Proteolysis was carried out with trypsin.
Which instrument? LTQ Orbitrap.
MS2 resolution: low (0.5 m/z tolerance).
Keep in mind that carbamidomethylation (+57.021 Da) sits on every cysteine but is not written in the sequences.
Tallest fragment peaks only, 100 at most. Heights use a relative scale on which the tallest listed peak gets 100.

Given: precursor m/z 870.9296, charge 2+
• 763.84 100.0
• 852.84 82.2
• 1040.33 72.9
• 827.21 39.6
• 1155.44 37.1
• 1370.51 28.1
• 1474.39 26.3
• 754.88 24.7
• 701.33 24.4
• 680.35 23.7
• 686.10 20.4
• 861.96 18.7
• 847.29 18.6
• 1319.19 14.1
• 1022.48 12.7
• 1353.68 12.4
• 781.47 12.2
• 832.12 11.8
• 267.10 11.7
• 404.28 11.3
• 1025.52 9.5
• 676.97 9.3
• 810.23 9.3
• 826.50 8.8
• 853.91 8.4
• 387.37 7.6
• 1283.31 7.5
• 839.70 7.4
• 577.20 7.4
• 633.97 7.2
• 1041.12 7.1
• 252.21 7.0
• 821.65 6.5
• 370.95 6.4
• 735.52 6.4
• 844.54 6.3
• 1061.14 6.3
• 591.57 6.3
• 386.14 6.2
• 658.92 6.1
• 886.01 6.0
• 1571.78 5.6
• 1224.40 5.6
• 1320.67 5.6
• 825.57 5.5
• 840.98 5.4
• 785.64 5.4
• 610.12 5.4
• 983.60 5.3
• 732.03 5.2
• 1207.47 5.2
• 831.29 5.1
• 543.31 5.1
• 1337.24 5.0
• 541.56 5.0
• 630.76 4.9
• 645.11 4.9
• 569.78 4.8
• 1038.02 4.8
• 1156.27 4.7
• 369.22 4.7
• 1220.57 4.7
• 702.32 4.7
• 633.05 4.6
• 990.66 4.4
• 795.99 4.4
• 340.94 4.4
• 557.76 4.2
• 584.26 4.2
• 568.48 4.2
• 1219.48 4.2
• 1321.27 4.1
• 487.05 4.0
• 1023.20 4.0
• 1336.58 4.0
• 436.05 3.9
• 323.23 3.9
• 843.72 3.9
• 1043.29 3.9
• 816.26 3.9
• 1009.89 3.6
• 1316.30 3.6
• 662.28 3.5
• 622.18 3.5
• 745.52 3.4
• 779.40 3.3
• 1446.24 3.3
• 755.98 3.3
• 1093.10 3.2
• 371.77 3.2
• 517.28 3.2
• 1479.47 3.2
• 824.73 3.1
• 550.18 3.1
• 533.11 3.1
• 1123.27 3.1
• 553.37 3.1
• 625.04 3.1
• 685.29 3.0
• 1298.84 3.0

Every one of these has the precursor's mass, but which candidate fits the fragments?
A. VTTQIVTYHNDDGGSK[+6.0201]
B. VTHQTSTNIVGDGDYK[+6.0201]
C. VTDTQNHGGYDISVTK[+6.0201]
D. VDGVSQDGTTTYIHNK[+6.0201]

D; VDGVSQDGTTTYIHNK[+6.0201]. In terms of matched b and y ions, the counts are 5 for A, 5 for B, 6 for C and 20 for D.

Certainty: 0.99
Labelled peaks: y14(2+) = 763.84; y9 = 1040.33; y10 = 1155.44; y12 = 1370.51; b14 = 1474.39; y14-H2O(2+) = 754.88; b7 = 701.33; y5 = 680.35; y12(2+) = 686.10; prec-H2O(2+) = 861.96; y9-H2O = 1022.48; y12-NH3 = 1353.68; y6 = 781.47; y2 = 267.10; y3 = 404.28; y12-H2O(2+) = 676.97; y3-H2O = 386.14; b15-NH3 = 1571.78; b12 = 1224.40; b13-NH3 = 1320.67; y8 = 983.60; b12-NH3 = 1207.47; y10 iso1 = 1156.27; b7 iso1 = 702.32; y5-H2O = 662.28; y4 = 517.28